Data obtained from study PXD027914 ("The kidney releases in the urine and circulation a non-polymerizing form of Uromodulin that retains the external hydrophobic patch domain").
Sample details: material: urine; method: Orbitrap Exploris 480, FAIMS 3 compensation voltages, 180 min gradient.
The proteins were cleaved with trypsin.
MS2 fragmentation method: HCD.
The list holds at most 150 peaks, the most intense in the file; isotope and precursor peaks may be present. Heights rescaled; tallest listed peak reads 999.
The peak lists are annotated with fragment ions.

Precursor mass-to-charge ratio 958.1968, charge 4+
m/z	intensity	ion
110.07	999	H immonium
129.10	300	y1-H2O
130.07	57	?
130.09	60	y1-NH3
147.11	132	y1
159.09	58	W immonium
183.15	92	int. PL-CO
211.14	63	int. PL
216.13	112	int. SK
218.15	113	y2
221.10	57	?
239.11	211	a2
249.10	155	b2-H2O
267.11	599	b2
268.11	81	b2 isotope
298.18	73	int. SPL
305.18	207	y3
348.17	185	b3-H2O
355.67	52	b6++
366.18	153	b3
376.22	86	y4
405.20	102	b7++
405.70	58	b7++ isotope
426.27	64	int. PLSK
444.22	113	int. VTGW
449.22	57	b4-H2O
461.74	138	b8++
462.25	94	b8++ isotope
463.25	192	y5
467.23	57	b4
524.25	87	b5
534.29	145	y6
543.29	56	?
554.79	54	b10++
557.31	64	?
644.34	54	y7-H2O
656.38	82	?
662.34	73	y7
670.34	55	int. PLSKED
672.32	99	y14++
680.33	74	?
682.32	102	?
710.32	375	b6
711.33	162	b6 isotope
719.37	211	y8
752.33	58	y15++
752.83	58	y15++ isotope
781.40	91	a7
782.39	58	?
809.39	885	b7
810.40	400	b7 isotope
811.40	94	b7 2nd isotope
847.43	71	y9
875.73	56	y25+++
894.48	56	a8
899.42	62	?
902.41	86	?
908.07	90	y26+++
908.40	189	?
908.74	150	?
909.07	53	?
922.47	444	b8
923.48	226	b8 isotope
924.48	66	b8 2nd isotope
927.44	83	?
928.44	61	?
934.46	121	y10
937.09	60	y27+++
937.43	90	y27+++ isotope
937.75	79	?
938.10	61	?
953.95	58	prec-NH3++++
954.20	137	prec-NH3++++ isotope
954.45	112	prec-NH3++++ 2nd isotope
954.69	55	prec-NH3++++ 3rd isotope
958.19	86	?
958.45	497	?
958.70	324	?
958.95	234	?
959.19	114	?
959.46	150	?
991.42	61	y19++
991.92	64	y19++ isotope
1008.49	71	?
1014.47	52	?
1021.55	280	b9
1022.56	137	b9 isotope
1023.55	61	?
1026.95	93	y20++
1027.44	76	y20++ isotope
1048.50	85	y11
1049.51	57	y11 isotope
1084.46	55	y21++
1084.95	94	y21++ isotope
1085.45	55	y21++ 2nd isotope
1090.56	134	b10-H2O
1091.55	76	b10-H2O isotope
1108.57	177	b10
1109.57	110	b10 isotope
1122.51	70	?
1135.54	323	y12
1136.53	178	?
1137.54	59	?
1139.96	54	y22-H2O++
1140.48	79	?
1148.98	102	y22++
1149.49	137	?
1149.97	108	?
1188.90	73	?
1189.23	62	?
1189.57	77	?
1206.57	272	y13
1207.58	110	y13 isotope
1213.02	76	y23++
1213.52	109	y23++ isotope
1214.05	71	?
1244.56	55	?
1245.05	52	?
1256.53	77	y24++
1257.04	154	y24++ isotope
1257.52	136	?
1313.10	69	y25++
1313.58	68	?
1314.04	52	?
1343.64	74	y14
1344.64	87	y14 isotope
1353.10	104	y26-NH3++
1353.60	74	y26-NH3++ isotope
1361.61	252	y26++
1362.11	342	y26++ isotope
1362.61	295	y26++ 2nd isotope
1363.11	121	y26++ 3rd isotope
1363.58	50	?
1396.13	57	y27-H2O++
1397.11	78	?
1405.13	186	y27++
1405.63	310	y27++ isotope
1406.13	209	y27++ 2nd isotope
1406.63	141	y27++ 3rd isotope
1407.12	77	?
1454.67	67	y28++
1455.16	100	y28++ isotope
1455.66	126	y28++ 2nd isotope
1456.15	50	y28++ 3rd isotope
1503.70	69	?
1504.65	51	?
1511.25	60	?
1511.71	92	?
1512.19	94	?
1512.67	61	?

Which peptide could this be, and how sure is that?
HEVTGWVLVSPLSKEDAGEYEC[+57.0215]HASNSQGQASASAK
Estimated confidence: 99%

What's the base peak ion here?
That peak, m/z 110.07, is H immonium: the immonium ion of histidine.

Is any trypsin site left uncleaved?
Missed cleavages: 1; C-terminal to K14.

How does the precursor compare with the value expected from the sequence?
Theoretical m/z 958.1985; mass error -1.8 ppm.